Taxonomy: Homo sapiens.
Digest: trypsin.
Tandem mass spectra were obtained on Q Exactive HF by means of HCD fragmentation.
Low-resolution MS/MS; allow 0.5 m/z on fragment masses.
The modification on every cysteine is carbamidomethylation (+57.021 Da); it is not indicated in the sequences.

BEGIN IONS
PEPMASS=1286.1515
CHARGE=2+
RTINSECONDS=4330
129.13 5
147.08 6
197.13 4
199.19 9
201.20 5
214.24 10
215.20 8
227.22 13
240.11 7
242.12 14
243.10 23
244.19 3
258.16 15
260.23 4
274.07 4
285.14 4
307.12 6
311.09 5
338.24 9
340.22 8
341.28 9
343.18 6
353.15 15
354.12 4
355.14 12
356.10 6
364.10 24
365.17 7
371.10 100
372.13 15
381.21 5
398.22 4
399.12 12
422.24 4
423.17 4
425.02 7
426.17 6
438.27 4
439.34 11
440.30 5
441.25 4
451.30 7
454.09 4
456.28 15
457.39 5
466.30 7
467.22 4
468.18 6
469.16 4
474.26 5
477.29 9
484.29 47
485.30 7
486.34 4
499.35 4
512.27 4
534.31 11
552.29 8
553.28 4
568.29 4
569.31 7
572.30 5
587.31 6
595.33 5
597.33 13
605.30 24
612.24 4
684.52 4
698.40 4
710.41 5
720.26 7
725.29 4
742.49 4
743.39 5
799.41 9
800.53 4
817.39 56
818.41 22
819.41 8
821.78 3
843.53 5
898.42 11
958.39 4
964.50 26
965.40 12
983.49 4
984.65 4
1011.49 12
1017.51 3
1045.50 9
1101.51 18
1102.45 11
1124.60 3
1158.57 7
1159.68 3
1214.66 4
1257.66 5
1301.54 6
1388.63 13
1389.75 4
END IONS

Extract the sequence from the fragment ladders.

The precursor, m/z 1286.1515 with charge state 2+, has neutral mass 2570.288 Da.

Beginning at water plus a proton (19.018), read the y ions from the C-terminus:
y1 147.08: +128.06 = K/Q
y2 307.12: +160.04 = C(+57.02)
y3 364.10: +56.98 = G
y4 477.29: +113.19 = L/I
y5 534.31: +57.02 = G
y6 605.30: +70.99 = A
y7 720.26: +114.96 = D
y8 817.39: +97.13 = P
y9 964.50: +147.11 = F
y10 1101.51: +137.01 = H
y11 1214.66: +113.15 = L/I
y12 1301.54: +86.88 = S
y13 1388.63: +87.09 = S
From the last y ion to the whole peptide (MH+): 1182.67 = an open gap

Start at 1.007 (a proton) and follow the b series from the N-terminus:
b2 243.10: +242.09 = a mass that would fit E + L/I, or K/Q + N
b3 371.10: +128.00 = K/Q
b4 484.29: +113.19 = L/I
b5 597.33: +113.04 = L/I
b6 710.41: +113.08 = L/I

Joining the ladders at b 710.41 and y 1388.63: 473.26 = an open gap

Together the steps give [gap 242.09](K/Q)LLL[gap 473.26]SSLHFPDAGLGC(K/Q), with each open stretch written as its mass. Each L may be isoleucine.

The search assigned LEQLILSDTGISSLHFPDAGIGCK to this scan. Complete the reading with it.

- LE: calculated 242.127, observed 242.09
- SDTGI: calculated 473.212, observed 473.26
Its calculated mass is 2570.305 Da, and the precursor gives 2570.288.

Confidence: near certain, 99%
Ions assigned: {"129.13": "y1-H2O", "147.08": "y1", "243.10": "b2", "307.12": "y2", "343.18": "a3", "353.15": "b3-H2O", "364.10": "y3", "365.17": "y3 M+1", "371.10": "b3", "372.13": "b3 M+1", "456.28": "a4", "466.30": "b4-H2O", "477.29": "y4", "484.29": "b4", "485.30": "b4 M+1", "534.31": "y5", "569.31": "a5", "587.31": "y6-H2O", "597.33": "b5", "605.30": "y6", "710.41": "b6", "720.26": "y7", "799.41": "y8-H2O", "800.53": "y8-H2O M+1", "817.39": "y8", "818.41": "y8 M+1", "964.50": "y9", "965.40": "y9 M+1", "1101.51": "y10", "1102.45": "y10 M+1", "1214.66": "y11", "1301.54": "y12", "1388.63": "y13", "1389.75": "y13 M+1"}